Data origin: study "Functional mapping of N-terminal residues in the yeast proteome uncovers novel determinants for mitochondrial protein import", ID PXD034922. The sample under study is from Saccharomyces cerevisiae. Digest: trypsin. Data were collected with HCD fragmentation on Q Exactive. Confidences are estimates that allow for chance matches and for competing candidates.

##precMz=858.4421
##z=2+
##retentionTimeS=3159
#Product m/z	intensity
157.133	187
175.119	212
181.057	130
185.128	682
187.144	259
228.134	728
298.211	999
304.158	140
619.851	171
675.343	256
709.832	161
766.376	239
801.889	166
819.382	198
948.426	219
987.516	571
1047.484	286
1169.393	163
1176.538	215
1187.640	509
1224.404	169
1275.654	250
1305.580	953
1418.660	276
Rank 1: LALIEEVEKEEEER
Confidence: almost certain, 99%
Formula: C73H122N18O29
Monoisotopic mass: 1714.8625 Da
Explained intensity: 61%
Cleavages seen: 10 of 13
Neutral mass: 1714.870 Da
Assignments:
298.211: b3
1305.580: y10
185.128: b2
1047.484: y8
1418.660: y11
766.376: y12++
948.426: y7
1176.538: y9
175.119: y1
819.382: y6
157.133: a2
801.889: y13++
709.832: y11++
304.158: y2